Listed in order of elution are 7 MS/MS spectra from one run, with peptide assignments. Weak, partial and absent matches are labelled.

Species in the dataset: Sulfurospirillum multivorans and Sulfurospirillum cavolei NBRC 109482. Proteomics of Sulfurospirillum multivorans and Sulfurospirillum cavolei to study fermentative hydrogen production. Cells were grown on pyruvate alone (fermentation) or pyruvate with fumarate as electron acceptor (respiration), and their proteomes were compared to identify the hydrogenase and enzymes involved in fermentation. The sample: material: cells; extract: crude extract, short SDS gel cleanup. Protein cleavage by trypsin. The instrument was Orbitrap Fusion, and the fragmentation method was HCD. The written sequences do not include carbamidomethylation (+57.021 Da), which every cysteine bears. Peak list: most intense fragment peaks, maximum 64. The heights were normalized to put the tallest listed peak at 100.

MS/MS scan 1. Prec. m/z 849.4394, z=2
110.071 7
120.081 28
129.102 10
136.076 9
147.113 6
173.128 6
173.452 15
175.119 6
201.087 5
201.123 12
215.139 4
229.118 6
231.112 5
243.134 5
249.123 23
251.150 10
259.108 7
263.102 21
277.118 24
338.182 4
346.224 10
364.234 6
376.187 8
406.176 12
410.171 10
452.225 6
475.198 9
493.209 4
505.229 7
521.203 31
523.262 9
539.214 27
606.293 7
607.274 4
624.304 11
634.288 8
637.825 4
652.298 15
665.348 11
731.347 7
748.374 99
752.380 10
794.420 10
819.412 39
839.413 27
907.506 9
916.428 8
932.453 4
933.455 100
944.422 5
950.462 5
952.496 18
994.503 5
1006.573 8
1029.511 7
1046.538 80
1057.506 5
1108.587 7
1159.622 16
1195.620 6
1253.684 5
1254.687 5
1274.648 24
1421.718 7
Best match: unknown
Measured neutral mass: 1696.864 Da
Some peaks fit a peptide that may have been co-isolated: EFFDIINAPQANRY, charge 2, m/z 849.42; its peaks: b2 at 277.118 | y2 at 338.182 | y3 at 452.225 | y4 at 523.262 | b4 at 539.214 | b5 at 652.298 | y6 at 748.374 | y7 at 819.412 | y8 at 933.455 | b8 at 950.462 | y9 at 1046.538 | y10 at 1159.622 | y11 at 1274.648 | y12 at 1421.718

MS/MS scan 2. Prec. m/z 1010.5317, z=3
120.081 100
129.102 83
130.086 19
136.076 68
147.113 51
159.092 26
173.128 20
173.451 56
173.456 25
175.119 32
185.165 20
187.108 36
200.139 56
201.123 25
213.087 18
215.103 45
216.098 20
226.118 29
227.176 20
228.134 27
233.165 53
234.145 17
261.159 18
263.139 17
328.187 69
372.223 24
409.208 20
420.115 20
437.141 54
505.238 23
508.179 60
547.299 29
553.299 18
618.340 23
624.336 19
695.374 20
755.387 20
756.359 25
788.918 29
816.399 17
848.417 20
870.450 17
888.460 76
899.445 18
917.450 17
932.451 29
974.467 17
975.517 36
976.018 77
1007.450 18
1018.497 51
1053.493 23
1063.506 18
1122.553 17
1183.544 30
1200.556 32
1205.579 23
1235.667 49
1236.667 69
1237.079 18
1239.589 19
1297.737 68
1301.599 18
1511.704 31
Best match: no confident match
Measured neutral mass: 3028.573 Da
Some peaks fit a peptide that may have been co-isolated: NIYRPGDTTPTGCSPDVFCLEELFDK, charge 3, m/z 1011.13; its peaks: y1 at 147.113 | b2 at 228.134 | y3 at 409.208 | b4 at 547.299 | b7 at 816.399 | b8 at 917.450 | b9 at 1018.497 | y8 at 1053.493 | y9 at 1200.556 | y12 at 1511.704

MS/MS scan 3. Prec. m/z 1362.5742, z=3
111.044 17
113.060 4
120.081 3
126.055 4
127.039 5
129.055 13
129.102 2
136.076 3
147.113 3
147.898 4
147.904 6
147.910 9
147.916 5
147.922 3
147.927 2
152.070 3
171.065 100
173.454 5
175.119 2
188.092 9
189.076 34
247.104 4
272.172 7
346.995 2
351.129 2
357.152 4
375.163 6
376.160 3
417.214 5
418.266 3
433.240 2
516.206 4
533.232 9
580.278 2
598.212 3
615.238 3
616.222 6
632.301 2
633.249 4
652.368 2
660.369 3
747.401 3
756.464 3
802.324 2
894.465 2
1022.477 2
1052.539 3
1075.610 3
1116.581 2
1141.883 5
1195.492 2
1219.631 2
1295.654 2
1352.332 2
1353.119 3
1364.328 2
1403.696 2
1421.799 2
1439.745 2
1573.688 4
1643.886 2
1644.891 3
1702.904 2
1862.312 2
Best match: unknown
Measured neutral mass: 4084.701 Da

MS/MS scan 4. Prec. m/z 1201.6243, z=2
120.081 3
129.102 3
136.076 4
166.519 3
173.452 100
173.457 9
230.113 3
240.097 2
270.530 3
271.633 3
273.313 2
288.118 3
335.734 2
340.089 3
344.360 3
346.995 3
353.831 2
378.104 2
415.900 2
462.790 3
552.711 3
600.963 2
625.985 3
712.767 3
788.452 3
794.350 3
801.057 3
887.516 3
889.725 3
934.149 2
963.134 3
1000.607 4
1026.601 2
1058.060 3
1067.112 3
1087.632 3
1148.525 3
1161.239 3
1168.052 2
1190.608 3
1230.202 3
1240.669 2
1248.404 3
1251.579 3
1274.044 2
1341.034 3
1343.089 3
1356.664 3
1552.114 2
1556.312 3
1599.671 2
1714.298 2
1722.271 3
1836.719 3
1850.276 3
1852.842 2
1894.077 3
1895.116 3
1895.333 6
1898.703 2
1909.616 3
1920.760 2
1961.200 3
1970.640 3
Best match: no reliable match
Measured neutral mass: 2401.234 Da

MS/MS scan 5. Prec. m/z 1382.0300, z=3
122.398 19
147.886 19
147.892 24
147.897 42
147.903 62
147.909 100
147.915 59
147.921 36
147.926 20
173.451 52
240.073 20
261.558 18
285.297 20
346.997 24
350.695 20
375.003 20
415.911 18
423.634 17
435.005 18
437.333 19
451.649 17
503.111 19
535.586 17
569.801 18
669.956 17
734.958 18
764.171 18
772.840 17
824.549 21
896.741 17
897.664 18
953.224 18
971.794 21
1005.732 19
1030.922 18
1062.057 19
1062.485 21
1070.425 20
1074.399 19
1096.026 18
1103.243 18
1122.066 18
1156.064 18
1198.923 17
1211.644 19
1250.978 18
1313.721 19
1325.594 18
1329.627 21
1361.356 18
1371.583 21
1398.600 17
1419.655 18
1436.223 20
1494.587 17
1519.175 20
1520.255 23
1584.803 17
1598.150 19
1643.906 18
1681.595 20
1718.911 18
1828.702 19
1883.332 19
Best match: not identified
Measured neutral mass: 4143.068 Da

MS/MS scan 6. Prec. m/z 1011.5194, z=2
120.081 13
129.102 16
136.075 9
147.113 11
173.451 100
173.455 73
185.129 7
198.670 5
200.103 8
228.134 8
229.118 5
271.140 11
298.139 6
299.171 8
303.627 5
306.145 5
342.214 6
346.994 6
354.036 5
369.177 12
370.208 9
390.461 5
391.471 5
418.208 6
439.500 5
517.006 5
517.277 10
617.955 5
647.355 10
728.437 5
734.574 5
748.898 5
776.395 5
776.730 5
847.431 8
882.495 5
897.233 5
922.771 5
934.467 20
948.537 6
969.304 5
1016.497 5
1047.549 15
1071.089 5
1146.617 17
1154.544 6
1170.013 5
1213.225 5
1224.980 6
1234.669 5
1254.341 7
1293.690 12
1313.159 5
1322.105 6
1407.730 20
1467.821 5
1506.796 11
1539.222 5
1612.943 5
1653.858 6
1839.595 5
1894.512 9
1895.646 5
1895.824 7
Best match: unknown
Measured neutral mass: 2021.024 Da

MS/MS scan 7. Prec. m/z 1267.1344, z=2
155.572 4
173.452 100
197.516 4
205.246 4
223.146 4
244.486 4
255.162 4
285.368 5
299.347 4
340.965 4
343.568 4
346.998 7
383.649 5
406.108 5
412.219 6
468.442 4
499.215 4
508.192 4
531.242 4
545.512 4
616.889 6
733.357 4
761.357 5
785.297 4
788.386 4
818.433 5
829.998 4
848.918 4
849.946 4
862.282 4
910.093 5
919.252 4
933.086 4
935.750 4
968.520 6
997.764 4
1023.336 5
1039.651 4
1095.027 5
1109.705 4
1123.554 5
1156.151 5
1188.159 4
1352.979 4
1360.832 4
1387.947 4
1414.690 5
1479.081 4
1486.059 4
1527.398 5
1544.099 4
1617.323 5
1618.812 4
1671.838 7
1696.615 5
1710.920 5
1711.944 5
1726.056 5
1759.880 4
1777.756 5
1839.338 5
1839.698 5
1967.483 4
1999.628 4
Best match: none found
Measured neutral mass: 2532.254 Da